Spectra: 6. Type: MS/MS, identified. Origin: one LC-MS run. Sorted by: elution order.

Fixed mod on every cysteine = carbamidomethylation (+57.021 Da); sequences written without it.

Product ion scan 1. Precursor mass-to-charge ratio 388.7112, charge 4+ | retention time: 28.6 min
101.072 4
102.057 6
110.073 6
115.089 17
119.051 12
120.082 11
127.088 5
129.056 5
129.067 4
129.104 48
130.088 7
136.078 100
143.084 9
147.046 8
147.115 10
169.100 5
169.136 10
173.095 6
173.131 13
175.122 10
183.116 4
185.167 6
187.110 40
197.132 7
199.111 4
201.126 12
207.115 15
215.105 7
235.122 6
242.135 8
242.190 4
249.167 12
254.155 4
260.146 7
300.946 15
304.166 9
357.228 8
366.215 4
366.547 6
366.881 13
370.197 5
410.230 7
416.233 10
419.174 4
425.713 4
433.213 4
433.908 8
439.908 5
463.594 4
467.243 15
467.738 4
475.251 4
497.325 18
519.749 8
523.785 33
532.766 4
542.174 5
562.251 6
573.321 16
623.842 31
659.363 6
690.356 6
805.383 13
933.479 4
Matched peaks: y1 +R = 175.122, y2 +E = 304.166, y3 +E = 433.213, y4 +E = 562.251, y5 +K = 690.356, y6 +D = 805.383, y7 +K = 933.479, y7++ = 467.243, y8++ +L = 523.785, y9++ +V = 573.321, y10++ +T = 623.842, y10+++ = 416.233, y11++ +A = 659.363, y11+++ = 439.908, y12+++ +A = 463.594, a2 = 207.115, immonium E = 102.057, immonium Y = 136.078
Top candidate: YAATVLKDKEEER
Assignment confidence: 99%
Precursor mass error: +13.9 ppm; Cleavages seen: 12 of 12; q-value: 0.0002; Species: Carnobacterium divergens

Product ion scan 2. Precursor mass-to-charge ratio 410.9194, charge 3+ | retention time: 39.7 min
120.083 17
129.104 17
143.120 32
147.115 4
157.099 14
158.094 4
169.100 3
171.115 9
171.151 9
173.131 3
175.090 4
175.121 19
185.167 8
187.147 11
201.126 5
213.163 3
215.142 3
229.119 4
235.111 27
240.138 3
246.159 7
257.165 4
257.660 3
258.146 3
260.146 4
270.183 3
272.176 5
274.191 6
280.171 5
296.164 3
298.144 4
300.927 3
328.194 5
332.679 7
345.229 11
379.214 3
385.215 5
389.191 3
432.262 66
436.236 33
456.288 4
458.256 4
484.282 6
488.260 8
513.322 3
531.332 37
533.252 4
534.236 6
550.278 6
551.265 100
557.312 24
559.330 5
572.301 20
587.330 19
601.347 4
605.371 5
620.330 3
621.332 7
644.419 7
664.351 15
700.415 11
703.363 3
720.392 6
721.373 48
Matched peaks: y1 +R = 175.121, y2 +V = 274.191, y3 +A = 345.229, y4 +S = 432.262, y5 +V = 531.332, y6 +I = 644.419, b2 +MK = 260.146, b3 +E = 389.191, b4 +V = 488.260, b5 +V = 587.330, b6 +I = 700.415, y1-NH3 = 158.094, y2-NH3 = 257.165, y5-H2O = 513.322, y5-NH3++ = 257.660, VSA-H2O internal = 240.138, VSA internal = 258.146, EVV internal = 328.194, KEVV internal = 456.288
Top candidate: MKEVVIVSAVR
Assignment confidence: 99%
Precursor mass error: +16.1 ppm; Cleavages seen: 9 of 10; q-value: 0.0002

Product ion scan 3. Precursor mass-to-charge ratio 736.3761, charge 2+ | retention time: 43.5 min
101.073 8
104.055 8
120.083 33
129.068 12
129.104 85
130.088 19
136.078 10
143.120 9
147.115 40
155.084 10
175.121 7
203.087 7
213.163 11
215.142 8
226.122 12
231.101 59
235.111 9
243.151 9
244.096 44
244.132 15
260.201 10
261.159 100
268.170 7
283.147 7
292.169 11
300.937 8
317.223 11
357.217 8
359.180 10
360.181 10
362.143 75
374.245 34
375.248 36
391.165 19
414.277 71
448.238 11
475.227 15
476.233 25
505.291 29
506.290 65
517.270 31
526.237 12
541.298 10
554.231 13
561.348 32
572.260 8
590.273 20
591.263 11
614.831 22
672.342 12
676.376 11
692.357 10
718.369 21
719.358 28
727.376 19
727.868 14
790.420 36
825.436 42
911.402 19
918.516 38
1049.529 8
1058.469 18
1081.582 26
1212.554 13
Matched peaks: y1 +K = 147.115, y2 +I = 260.201, y3 +G = 317.223, y4 +P = 414.277, y5 +F = 561.348, y6 +D = 676.376, y7 +N = 790.420, y8 +K = 918.516, y9 +Y = 1081.582, y9++ = 541.298, y10++ +F = 614.831, y11++ +D = 672.342, b2 +GA = 129.068, b3 +D = 244.096, b4 +F = 391.165, b5 +Y = 554.231, b8 +KND = 911.402, b9 +F = 1058.469, b11 +PG = 1212.554, y1-H2O = 129.104, y1-NH3 = 130.088, a2 = 101.073, a5 = 526.237, p-H2O++ = 727.376, p-NH3++ = 727.868, PGI internal = 268.170, immonium F = 120.083, immonium Y = 136.078
Top candidate: GADFYKNDFPGIK
Assignment confidence: 99%
Precursor mass error: +15.8 ppm; Cleavages seen: 11 of 12; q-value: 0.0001

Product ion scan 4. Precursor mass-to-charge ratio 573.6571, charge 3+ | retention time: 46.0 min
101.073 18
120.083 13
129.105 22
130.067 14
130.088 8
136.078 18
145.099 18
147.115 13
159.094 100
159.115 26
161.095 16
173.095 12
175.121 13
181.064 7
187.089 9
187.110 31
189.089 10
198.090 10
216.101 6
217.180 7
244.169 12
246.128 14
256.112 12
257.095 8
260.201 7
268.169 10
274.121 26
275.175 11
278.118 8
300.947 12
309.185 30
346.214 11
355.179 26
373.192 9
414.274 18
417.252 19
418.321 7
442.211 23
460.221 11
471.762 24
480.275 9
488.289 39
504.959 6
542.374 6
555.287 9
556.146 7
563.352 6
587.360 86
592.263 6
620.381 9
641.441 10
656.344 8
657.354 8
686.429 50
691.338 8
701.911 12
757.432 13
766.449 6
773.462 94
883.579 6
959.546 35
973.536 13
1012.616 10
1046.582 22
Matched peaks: y1 +K = 147.115, y3++ +AV = 159.115, y4 +P = 414.274, y5 +K = 542.374, y6 +V = 641.441, y8 +EI = 883.579, y9 +E = 1012.616, y10++ +I = 563.352, y11++ +N = 620.381, y12++ +Y = 701.911, b2 +TS = 189.089, y1-H2O = 129.105, y1-NH3 = 130.088, y13-NH3++ = 757.432, a2 = 161.095, immonium Q = 101.073, immonium Y = 136.078
Top candidate: TSQYNIEEIVKPAVK
Assignment confidence: 90%
Precursor mass error: +14.2 ppm; Cleavages seen: 11 of 14; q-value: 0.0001; Species: Carnobacterium divergens
Probably mixed in: VSWSVVAAAGAK/2 at m/z 573.33, with b2 = 187.110, y3 = 275.175, y4 = 346.214, b3 = 373.192, y5 = 417.252, y6 = 488.289, y7 = 587.360, y8 = 686.429, y9 = 773.462, y10 = 959.546, y11 = 1046.582

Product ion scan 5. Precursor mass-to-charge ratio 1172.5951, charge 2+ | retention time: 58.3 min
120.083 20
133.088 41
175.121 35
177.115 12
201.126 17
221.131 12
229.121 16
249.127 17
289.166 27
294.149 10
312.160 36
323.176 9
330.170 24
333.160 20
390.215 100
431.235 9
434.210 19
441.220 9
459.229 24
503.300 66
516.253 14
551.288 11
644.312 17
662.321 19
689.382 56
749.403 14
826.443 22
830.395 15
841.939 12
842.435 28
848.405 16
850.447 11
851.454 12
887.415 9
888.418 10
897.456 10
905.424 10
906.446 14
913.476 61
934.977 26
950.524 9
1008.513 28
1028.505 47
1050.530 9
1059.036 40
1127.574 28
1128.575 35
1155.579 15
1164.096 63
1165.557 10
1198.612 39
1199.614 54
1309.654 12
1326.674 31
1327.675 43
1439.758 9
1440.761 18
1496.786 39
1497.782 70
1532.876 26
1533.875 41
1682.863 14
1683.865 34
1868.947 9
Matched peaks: y1 +R = 175.121, y2 +N = 289.166, y3 +T = 390.215, y4 +I = 503.300, y5 +W = 689.382, y6 +H = 826.443, y7 +S = 913.476, y8 +D = 1028.505, y9 +V = 1127.574, y10 +A = 1198.612, y11 +Q = 1326.674, y12 +L = 1439.758, y13 +G = 1496.786, y14 +W = 1682.863, y14++ = 841.939, b2 +EV = 229.121, b3 +T = 330.170, b6 +FGQ = 662.321, b7 +W = 848.405, b8 +G = 905.424, y11-NH3 = 1309.654, y15-NH3++ = 897.456, b3-H2O = 312.160, b4-H2O = 459.229, b5-H2O = 516.253, b6-H2O = 644.312, b7-H2O = 830.395, b8-H2O = 887.415, a2 = 201.126, TF-CO internal = 221.131, TF internal = 249.127, FGQ internal = 333.160, TFGQ internal = 434.210, immonium F = 120.083, y9 13C = 1128.575, y10 13C = 1199.614, y11 13C = 1327.675
Top candidate: EVTFGQWGLQAVDSHWITNR
Assignment confidence: 99%
Precursor mass error: +15.4 ppm; Cleavages seen: 16 of 19; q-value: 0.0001; Species: Carnobacterium divergens

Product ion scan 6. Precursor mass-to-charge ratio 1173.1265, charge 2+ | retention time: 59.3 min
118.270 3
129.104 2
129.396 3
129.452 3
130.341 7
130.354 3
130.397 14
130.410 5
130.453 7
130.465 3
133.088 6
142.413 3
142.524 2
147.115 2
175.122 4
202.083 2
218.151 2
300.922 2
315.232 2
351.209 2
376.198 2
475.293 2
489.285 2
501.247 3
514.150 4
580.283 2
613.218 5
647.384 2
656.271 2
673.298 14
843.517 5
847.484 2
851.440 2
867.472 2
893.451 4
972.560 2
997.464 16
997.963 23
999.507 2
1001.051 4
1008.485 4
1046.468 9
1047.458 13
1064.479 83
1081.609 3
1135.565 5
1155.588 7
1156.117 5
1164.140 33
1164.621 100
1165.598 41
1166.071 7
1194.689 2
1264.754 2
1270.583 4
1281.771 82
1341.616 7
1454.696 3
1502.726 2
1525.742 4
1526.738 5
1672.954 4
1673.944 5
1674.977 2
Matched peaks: y1 +R = 175.122, y3 +SN = 376.198, y4 +L = 489.285, y7 +QLL = 843.517, y8 +E = 972.560, y11 +PLV = 1281.771, y14 +IYD = 1672.954, y17++ +RGD = 1001.051, b4 = 501.247, b6 +GD = 673.298, b9 +IYD = 1064.479, b13 = 1502.726, y11-NH3 = 1264.754, b6-NH3 = 656.271, b9-H2O = 1046.468, b9-NH3 = 1047.458, p-NH3++ = 1164.621, y14 13C = 1673.944
Top candidate: QSERGDIYDPLVEQLLLSNR
Assignment confidence: 90%
Precursor mass error: +15.4 ppm; Cleavages seen: 9 of 19; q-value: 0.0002; Species: Carnobacterium divergens

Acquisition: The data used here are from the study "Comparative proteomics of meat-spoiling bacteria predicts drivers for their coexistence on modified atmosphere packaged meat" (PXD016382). Protease used: trypsin. MS2 spectra: HCD, acquired on Q Exactive HF-X.